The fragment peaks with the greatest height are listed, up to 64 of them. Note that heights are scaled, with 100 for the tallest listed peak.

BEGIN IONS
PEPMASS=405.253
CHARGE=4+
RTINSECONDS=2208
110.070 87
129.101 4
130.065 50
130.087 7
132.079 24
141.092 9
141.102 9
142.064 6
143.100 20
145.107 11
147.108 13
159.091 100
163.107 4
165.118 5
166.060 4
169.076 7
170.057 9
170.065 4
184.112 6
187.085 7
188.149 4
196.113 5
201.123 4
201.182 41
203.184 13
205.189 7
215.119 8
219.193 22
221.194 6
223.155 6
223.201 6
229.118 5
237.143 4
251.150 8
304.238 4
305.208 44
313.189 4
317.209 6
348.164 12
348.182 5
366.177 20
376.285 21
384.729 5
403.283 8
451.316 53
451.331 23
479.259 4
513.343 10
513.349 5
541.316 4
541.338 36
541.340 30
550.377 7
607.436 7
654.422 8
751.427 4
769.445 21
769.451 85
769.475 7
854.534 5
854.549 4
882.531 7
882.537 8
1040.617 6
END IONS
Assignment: (itraq8)-VHLDLWVK(itraq8), 98%
PTMs: an iTRAQ 8-plex tag on the N-terminus and an iTRAQ 8-plex tag on K8
Chemical formula: C63[13C]14H124N18[15N]2O17
Intensity explained: 47%
From protein: Nucleolar transcription factor 1 (Ubtf, P25976)
Observed mass: 1616.983 Da
Assignments: y_1 (451.316), y_2 (550.377), b_2 (541.340), b_3 (654.422), b_4 (769.451), b_5 (882.537), b_4-H2O (751.427), a_1 (376.285), a_2 (513.343), a_5 (854.534), internal-LD-CO (201.123), internal-HL-CO (223.155), internal-LD (229.118), internal-HL (251.150), internal-HLD (366.177), internal-HLDL (479.259), immonium H (110.070), immonium W (159.091)

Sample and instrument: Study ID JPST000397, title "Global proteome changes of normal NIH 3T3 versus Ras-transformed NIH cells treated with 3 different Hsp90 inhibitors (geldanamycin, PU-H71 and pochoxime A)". Taxonomy: Mus musculus. The sample: material: cultured fibroblast cells; time: 24 h treatment; medium: DMEM with 10% fetal bovine serum; mixed in run: normal NIH-3T3 and Ras-transformed NIH-3T3 cells treated with vehicle (DMSO), geldanamycin, PU-H71 or pochoxime A. The proteins underwent trypsin digestion. Analysis was carried out on TripleTOF 5600.